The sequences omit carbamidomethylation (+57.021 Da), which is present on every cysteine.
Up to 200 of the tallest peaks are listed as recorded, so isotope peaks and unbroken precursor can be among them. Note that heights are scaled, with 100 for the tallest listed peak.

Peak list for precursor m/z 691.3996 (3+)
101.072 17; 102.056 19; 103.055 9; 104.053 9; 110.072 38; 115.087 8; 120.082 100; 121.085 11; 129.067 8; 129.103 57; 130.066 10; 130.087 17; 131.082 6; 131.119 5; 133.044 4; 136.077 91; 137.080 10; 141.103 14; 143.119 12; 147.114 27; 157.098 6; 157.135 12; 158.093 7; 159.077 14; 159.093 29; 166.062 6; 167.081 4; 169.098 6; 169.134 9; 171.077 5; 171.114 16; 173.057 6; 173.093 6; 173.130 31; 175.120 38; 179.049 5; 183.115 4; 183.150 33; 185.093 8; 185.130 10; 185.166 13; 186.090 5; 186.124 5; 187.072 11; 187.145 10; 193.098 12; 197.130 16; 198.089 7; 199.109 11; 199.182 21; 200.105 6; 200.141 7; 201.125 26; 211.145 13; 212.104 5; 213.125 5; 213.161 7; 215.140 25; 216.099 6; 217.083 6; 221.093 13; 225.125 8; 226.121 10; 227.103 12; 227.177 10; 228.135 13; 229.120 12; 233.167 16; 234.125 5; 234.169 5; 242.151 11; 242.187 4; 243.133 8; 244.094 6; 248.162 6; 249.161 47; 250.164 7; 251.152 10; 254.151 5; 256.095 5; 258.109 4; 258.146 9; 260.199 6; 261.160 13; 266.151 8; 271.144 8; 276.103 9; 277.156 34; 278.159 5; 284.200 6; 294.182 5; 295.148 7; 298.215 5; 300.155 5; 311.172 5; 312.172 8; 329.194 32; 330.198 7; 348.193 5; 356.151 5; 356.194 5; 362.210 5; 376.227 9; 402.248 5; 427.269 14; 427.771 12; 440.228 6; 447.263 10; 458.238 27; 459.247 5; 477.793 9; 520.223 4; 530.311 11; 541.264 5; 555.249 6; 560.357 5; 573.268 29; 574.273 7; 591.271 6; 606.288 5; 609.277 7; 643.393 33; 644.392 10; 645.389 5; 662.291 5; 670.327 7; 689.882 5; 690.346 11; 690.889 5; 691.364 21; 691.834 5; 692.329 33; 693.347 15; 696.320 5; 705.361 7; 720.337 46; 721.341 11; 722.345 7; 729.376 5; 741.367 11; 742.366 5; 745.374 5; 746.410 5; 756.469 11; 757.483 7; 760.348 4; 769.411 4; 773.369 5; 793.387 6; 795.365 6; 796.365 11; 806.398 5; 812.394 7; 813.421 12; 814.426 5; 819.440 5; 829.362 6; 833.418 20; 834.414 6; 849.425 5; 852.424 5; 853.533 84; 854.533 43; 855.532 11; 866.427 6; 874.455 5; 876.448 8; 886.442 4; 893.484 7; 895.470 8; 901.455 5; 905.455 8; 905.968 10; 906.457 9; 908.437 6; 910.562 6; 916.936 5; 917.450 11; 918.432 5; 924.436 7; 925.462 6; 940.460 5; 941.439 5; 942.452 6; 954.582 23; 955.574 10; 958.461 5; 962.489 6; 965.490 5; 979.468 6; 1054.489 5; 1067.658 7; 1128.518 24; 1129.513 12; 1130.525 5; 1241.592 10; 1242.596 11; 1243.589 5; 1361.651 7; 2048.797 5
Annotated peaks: y1 175.12; y3 402.25; y4 530.31; y5 643.39; y6 756.47; y7 853.53; y7^2 427.27; y8 954.58; y8^2 477.79; y9 1067.66; b2 277.16; b3 376.23; b4 447.26; b7 746.41; y1-NH3 158.09; a2 249.16; int ALG 242.15; int IVA 284.20; int LGE 300.16; int LQN 356.19; immonium Q 101.07; immonium E 102.06; immonium Y 136.08; immonium Y M+1 137.08; a2 M+1 250.16; b2 M+1 278.16; y7^2 M+1 427.77; y5 M+1 644.39; y7 M+1 854.53; y7 M+2 855.53
Best hit: YIVALGESTAITPILQNLR
ID confidence: 0.99
Other candidates: none in contention
Theoretical neutral mass: 2071.1677 Da | Precursor error: +4.4 ppm | Cleavages seen: 12 of 18 | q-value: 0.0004 | Protein's organism: Candida albicans | Neutral mass: 2071.177 Da

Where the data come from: The sample was sourced from Candida albicans. Experimental condition: material: isolated mitochondria; extract: FASP trypsin digest. The protein sample was treated with trypsin for digestion. Instrument used: LTQ Orbitrap Elite. Fragmentation used: HCD.